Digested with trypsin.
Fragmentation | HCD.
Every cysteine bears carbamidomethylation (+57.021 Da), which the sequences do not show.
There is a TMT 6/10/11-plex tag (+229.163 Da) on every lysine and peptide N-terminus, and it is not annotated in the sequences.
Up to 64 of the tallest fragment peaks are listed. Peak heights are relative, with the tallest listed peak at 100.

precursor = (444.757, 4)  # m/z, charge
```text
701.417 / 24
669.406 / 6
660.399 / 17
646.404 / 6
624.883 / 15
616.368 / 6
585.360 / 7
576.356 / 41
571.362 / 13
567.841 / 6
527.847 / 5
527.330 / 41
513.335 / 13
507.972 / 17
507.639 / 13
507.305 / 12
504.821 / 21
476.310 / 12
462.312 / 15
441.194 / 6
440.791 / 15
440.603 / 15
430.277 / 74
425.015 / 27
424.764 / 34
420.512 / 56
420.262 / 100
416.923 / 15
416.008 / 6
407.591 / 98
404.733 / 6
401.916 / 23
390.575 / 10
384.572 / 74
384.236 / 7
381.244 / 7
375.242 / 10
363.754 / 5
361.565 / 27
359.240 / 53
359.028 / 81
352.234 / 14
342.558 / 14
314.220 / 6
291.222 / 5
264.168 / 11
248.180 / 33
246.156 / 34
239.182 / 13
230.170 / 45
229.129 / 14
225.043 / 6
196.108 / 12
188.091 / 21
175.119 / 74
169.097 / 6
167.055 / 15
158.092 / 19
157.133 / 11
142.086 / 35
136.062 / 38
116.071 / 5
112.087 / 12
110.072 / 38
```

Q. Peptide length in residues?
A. Residue count: 13.

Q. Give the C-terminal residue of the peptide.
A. Arginine, symbol R.

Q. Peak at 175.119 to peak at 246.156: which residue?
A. Observed difference: 71.037. Matching residue: alanine (A). Residue mass: 71.037.

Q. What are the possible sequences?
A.
- RKPGAGGS(ph)PALAR [almost certain]

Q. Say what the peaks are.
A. p-H3PO4 4+ 420.26, y1 175.12, y4 430.28, p-H3PO4 4+ isotope 420.51, y3 359.24, tag ion 230.17, y5 527.33, b8-H3PO4 2+ 576.36, y2 246.16, b7 3+ 361.57, b6-NH3 2+ 504.82, y1-NH3 158.09, b10-H3PO4 2+ 660.40, b4-NH3 2+ 440.79, b9-H3PO4 2+ 624.88, y2-NH3 229.13, b6 3+ 342.56, b6 2+ 513.34, imm. R-NH3 112.09, b5-NH3 2+ 476.31, y5 2+ 264.17, b2-NH3 2+ 363.75

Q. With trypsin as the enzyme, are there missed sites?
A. Cleavage did not occur after R1; the total is 1.

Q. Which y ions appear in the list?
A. y1, y2, y3, y4 and y5.

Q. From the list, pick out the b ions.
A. b6 and b7.